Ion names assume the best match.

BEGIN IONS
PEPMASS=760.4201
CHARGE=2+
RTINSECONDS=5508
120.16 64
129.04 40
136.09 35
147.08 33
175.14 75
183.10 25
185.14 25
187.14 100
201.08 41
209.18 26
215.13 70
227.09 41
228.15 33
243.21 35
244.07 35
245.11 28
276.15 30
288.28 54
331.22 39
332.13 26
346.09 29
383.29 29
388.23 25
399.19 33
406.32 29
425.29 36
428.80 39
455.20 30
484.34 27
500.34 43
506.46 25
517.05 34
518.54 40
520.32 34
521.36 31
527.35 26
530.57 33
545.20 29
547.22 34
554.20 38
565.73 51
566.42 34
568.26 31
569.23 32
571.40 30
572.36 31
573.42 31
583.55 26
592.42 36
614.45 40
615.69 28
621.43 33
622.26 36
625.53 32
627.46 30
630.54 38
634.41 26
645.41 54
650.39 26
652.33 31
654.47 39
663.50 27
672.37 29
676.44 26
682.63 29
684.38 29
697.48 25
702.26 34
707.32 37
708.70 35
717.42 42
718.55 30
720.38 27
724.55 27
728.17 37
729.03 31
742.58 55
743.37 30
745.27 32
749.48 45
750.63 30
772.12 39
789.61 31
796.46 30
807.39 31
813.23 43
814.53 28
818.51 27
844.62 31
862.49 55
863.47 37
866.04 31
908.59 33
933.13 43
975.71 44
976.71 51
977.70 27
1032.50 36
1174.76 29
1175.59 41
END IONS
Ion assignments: [(187.14, "a2+"), (175.14, "y1+"), (215.13, "b2+"), (120.16, "immonium F"), (862.49, "y7+"), (749.48, "y6+"), (975.71, "y8+"), (863.47, "y7+ 13C"), (520.32, "y4+"), (399.19, "b4-H2O+"), (621.43, "y5+"), (276.15, "y2+"), (406.32, "y3-NH3+"), (1174.76, "y10+"), (346.09, "b3+"), (545.20, "b5+"), (527.35, "b5-H2O+")]
Interpretation: TLMAQLLQTPFTR 99%
Modifications: none
Monoisotopic mass: 1518.8228 Da
Error: +1.8 ppm
Bond coverage: 9 of 12

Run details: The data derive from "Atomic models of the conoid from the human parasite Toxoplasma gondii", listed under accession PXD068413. The biological material was derived from Toxoplasma gondii. Isolated conoid preparation run on 12% Bis-Tris SDS-PAGE, lanes cut into three sections and pooled, in-gel trypsin digestion; 2 h gradient on C18 CSH nanocolumn, Orbitrap Eclipse OT-IT-HCD. Cleaved with trypsin. Data acquired on Orbitrap Eclipse. The fragment scans are low resolution (about ±0.5 m/z).